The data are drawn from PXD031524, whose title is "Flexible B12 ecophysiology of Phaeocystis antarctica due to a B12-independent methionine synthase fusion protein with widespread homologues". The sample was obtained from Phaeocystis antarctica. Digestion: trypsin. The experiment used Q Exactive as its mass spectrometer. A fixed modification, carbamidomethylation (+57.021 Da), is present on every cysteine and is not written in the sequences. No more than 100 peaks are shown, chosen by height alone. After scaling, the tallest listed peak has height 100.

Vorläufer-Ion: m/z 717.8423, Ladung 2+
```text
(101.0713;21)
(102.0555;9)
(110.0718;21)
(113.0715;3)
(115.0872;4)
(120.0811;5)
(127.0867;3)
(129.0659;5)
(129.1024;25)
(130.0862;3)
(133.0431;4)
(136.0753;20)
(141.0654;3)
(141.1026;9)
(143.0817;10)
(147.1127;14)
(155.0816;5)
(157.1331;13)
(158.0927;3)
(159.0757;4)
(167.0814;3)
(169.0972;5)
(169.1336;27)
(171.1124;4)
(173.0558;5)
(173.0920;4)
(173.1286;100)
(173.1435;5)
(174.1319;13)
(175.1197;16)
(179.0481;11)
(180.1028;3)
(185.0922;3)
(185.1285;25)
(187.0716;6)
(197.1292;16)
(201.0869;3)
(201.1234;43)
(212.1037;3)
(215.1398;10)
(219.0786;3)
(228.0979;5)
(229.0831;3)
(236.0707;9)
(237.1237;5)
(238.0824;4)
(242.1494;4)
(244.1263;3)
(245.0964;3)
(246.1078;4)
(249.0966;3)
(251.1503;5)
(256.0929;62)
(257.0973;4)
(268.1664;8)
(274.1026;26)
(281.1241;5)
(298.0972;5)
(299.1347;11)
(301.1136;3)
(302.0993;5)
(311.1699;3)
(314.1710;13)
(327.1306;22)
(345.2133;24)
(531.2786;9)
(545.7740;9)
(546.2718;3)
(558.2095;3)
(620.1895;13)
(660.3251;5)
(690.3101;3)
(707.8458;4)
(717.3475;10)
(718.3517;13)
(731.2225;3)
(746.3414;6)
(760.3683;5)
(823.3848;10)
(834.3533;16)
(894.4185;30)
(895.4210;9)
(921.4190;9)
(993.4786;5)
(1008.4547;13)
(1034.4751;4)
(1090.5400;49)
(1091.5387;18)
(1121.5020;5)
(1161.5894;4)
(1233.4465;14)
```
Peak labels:
102.0555	immonium E
129.1024	y1-H2O
130.0862	y1-NH3
136.0753	immonium Y
147.1127	y1
173.0558	b2
246.1078	a3
256.0929	b3-H2O
257.0973	b3-H2O+i
268.1664	int. APV
274.1026	b3
327.1306	b4-H2O
345.2133	y3
531.2786	y5
545.7740	y10(2+)
546.2718	y10(2+)+i
660.3251	y6
823.3848	y7
894.4185	y8
895.4210	y8+i
993.4786	y9
1090.5400	y10
1091.5387	y10+i
1161.5894	y11
Peptide: DGTAPVAYEGEPTK (high)
Precursor mass error: +1.8 ppm
Share of listed intensity explained: 38%
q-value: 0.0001
Protein: Endoplasmic reticulum resident protein 29 C-terminal domain-containing protein (PANT1444_LOCUS6485, A0A7S0HJ98)
Taxon: Phaeocystis antarctica
Precursor neutral mass: 1433.670 Da
Order not fixed by the main ion series: D1-G2, G10-E11, P12-T13